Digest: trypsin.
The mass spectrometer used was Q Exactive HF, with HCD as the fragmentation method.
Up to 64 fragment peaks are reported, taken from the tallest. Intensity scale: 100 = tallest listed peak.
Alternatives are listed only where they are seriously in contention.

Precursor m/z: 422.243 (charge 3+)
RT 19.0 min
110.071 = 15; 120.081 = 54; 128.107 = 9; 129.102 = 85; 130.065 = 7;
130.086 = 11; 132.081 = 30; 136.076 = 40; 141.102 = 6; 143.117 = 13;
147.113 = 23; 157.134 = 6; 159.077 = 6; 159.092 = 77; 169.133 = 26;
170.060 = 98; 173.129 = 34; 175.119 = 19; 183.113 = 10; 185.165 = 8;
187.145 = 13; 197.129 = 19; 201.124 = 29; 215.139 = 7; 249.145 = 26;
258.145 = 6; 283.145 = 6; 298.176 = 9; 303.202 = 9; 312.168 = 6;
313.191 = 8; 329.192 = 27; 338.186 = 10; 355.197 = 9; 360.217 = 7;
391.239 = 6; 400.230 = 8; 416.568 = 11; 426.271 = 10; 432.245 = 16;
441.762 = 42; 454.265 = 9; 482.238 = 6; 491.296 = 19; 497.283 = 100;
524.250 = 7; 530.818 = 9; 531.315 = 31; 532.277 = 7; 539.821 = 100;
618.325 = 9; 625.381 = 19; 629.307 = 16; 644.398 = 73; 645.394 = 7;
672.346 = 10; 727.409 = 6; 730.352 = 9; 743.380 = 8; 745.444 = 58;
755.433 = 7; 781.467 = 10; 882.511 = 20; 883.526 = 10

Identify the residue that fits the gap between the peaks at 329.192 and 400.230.
The residue matching the gap of 71.038 is alanine (A), residue mass 71.037.

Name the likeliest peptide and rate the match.
WPVTGVKPAPGR 0.99

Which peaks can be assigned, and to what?
y5: 497.28
y11^2+: 539.82
Imm-W: 159.09
y9^2+: 441.76
y11-NH3^2+: 531.32
y3: 329.19
y5^2+: 249.15
y9: 882.51
y1: 175.12
y6: 625.38
y10^2+: 491.30
p-NH3^3+: 416.57
y8: 781.47
int(PVTG): 355.20
y11-H2O^2+: 530.82
int(PVT): 298.18
int(PVTGV): 454.27
y6^2+: 313.19
y4: 400.23
y11^3+: 360.22
int(VTG): 258.15
y3-NH3: 312.17
y8^2+: 391.24
Probable second peptide in the scan: VTLVEGVK, charge 2, m/z 422.76; its peaks: y1 147.11, b2 201.12, y3 303.20, y4 432.25, y6 644.40, y7 745.44